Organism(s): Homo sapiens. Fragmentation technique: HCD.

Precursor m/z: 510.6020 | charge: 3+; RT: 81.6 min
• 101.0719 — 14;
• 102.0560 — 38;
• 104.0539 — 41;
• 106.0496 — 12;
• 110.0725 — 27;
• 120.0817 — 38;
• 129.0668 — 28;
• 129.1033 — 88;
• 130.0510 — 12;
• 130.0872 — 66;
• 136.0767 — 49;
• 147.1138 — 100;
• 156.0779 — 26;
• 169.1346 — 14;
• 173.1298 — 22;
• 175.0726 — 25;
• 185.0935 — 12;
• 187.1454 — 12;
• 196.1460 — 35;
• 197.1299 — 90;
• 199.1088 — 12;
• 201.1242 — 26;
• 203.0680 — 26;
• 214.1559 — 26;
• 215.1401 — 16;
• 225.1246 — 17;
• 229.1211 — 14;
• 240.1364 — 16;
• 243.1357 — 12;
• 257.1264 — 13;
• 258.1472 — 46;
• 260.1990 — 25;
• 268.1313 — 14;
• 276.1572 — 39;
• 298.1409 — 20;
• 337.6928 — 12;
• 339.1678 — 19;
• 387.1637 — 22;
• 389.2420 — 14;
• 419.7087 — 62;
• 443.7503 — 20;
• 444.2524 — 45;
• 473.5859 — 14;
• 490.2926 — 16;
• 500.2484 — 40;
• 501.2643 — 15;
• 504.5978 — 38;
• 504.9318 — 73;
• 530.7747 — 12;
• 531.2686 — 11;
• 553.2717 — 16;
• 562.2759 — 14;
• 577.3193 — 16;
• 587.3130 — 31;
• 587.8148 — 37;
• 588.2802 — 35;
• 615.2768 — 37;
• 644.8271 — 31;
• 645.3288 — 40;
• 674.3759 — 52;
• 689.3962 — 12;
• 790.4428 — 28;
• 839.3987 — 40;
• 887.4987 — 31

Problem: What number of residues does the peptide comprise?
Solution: Length: 13 residues.

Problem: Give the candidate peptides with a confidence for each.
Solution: QIDLRDDPSTIEK [99%]

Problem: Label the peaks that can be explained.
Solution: [(101.0719, "a1"), (102.0560, "imm E"), (129.1033, "y1-H2O"), (130.0872, "y1-NH3"), (147.1138, "y1"), (214.1559, "a2"), (225.1246, "b2-NH3"), (258.1472, "y2-H2O"), (276.1572, "y2"), (337.6928, "y6++"), (339.1678, "b3-H2O"), (387.1637, "int RDD"), (389.2420, "y3"), (419.7087, "b7-H2O++"), (490.2926, "y4"), (500.2484, "int DLRD"), (504.5978, "parent-H2O+++"), (530.7747, "y9++"), (562.2759, "b10-H2O++"), (577.3193, "y5"), (587.3130, "y10++"), (587.8148, "y10++ 13C"), (644.8271, "y11++"), (645.3288, "y11++ 13C"), (674.3759, "y6"), (839.3987, "b7-NH3")]

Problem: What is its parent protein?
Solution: Cell division control protein 42 homolog (CDC42, P60953), residues 116 to 128.

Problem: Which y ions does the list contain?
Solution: y1, y2, y3, y4, y5, y6, y9, y10 and y11.